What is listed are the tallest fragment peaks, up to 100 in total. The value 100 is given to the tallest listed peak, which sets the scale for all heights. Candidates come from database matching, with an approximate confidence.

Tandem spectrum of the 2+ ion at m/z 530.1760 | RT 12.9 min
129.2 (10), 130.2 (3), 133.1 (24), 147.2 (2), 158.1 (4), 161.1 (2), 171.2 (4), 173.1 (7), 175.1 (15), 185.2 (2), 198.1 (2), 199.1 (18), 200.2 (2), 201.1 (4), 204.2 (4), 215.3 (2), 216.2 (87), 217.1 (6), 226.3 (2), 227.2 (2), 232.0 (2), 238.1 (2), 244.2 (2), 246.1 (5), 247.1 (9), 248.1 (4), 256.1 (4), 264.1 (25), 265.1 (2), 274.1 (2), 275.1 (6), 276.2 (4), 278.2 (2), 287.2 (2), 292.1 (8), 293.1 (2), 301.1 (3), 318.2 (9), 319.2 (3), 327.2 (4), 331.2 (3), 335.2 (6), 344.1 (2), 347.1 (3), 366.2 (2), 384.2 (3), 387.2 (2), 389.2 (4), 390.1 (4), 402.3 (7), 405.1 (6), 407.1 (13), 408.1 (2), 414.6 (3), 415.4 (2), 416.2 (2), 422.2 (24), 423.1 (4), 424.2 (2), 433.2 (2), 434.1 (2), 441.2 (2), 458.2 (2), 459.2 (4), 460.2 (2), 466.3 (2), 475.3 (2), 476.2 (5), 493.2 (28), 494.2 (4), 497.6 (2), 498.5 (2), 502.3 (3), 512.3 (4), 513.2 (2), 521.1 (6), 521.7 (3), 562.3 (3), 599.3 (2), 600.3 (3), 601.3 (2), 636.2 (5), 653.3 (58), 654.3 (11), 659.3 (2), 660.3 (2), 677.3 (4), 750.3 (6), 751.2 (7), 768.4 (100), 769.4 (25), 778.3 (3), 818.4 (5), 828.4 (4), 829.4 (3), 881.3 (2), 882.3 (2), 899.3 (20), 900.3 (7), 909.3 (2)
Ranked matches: {"C[Carbamidomethyl]MDC[Carbamidomethyl]ASC[Carbamidomethyl]R": "99%"}
Modifications: carbamidomethylation on C1, carbamidomethylation on C4 and carbamidomethylation on C7 | Elemental formula: C36H62N14O15S4 | Theoretical neutral mass: 1058.3402 Da | Explained intensity: 57% | Backbone bonds with an ion: 7 of 7 | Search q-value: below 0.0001 | Source protein: Tumor necrosis factor receptor superfamily member 12A (TNFRSF12A, Q9NP84) | Location: 49-56 | Order not shown by the fragments: none
Peaks accounted for: 133.1 is a1 | 158.1 is y1-NH3 | 175.1 is y1 | 247.1 is y4++ | 264.1 is a2 | 274.1 is b2-H2O | 292.1 is b2 | 318.2 is y2-NH3 or y5-H2O++ | 335.2 is y2 | 389.2 is b3-H2O | 405.1 is y3-NH3 | 407.1 is b3 | 408.1 is b3 13C | 422.2 is y3 | 423.1 is y3 13C | 476.2 is y4-NH3 | 493.2 is y4 | 494.2 is y4 13C | 636.2 is y5-NH3 | 653.3 is y5 | 654.3 is y5 13C | 750.3 is y6-H2O | 751.2 is y6-NH3 | 768.4 is y6 | 769.4 is y6 13C | 899.3 is y7 | 900.3 is y7 13C

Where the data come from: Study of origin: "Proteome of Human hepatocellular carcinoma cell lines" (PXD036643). The sample was taken from Homo sapiens. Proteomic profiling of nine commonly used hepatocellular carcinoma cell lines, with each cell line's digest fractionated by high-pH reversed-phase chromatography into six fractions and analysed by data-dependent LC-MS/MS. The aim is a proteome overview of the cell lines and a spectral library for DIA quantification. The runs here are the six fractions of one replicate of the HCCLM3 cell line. Sample details: run type: fraction series; strain: HCCLM3; material: cultured cells; health: hepatocellular carcinoma; medium: DMEM with 10% fetal bovine serum; extract: whole-cell lysate tryptic peptides, high-pH reversed-phase fractionated; fraction: 1. Digestion of the proteins employed trypsin. Mass spectrometer Q Exactive HF, fragmentation HCD. Fragment tolerance: 0.5 m/z.